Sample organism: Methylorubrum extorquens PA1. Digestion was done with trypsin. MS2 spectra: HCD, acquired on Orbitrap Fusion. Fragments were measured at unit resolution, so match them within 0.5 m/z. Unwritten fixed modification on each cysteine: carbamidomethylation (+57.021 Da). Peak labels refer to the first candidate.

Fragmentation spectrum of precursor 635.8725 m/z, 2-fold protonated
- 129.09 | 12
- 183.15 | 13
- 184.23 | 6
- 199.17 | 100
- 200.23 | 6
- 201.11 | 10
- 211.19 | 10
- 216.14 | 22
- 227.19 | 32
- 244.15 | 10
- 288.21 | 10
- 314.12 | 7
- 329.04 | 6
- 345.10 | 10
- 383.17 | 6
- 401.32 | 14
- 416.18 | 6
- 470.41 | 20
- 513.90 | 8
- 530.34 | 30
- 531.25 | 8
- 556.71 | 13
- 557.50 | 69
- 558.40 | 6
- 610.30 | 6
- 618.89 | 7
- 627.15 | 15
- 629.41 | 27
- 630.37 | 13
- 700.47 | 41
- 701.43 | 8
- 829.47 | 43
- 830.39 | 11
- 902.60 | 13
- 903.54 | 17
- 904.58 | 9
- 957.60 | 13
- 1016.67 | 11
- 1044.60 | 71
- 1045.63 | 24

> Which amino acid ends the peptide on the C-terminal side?
Arginine, symbol R.

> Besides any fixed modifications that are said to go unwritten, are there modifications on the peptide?
No, there is none to report.

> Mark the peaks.
288.21 -> y2 +LR; 401.32 -> y3 +I; 530.34 -> y4 +E; 629.41 -> y5 +V; 700.47 -> y6 +A; 829.47 -> y7 +E; 957.60 -> y8 +Q; 1044.60 -> y9 +S; 227.19 -> b2 +LI; 314.12 -> b3 +S; 383.17 -> y3-H2O; 470.41 -> y8-H2O^2; 513.90 -> y9-H2O^2; 199.17 -> a2; 627.15 -> precursor-H2O^2; 531.25 -> y4 13C; 630.37 -> y5 13C; 701.43 -> y6 13C; 830.39 -> y7 13C; 1045.63 -> y9 13C

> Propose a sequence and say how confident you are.
LISQEAVEILR
Chance of being right: 99%

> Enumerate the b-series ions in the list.
b2 and b3.

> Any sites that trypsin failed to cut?
Missed cleavages: none.

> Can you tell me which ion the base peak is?
The peak at m/z 199.17 is a2: the first 2 residues (LI), charge 1+, minus CO.

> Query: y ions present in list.
y2, y3, y4, y5, y6, y7, y8 and y9.